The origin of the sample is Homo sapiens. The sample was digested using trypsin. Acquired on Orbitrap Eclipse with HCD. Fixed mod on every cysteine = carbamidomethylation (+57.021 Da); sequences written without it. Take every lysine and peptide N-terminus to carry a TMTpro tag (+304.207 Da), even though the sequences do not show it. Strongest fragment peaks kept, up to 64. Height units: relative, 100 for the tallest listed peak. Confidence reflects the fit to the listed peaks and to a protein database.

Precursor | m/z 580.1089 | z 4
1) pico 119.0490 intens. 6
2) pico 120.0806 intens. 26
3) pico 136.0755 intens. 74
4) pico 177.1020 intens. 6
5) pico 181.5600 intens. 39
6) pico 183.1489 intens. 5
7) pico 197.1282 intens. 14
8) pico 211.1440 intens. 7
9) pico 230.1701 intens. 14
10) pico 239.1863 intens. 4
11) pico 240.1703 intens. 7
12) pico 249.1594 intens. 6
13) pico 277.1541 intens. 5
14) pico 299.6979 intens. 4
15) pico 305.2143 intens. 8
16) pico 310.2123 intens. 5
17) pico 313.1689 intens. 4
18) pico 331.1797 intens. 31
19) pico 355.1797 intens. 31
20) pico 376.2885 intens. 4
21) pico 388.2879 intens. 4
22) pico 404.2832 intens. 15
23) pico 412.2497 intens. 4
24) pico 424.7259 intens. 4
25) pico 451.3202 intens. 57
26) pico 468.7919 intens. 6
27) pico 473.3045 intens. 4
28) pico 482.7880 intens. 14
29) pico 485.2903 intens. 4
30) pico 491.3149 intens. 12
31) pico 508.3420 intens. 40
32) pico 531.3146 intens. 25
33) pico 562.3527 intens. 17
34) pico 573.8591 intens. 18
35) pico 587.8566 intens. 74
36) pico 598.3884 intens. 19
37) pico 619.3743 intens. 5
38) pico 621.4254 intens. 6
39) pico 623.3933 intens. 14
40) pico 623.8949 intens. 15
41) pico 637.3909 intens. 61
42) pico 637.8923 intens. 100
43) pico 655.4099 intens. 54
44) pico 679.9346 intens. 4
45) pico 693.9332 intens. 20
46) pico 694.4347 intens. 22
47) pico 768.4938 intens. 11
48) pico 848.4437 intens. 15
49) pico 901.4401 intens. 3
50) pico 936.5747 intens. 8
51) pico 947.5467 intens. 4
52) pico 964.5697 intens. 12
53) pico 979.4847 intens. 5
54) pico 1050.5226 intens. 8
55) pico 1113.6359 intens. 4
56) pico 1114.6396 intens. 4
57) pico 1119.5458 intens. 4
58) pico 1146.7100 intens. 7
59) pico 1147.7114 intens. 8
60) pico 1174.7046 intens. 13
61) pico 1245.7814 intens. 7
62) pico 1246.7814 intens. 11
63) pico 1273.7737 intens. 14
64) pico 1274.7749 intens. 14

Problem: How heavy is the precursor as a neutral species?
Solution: (m/z − 1.00728) × 4 = 2316.406 Da.

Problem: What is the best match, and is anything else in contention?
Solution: RWGFIPLVIYLGFK
Estimated confidence: 99%

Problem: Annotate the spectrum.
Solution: y1 451.3202 | y2 598.3884 | y2++ 299.6979 | y3 655.4099 | y4 768.4938 | b5 964.5697 | b5++ 482.7880 | b6++ 531.3146 | b7 1174.7046 | b7++ 587.8566 | b8 1273.7737 | b8++ 637.3909 | b9++ 693.9332 | b5-NH3 947.5467 | a5 936.5747 | a7 1146.7100 | a8 1245.7814 | int IP-CO 183.1489 | int IP 211.1440 | int IY-CO 249.1594 | int IY 277.1541 | int PLV 310.2123 | imm(F) 120.0806 | imm(Y) 136.0755 | intact tag 305.2143 | b9++ M+1 694.4347 | a7 M+1 1147.7114 | a8 M+1 1246.7814 | b8 M+1 1274.7749

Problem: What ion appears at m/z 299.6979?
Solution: The signal at m/z 299.6979 is annotated y2++: the last 2 residues (FK), charge 2+.

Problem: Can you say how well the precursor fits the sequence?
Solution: Calculation gives m/z 580.1075, hence an error of +2.5 ppm.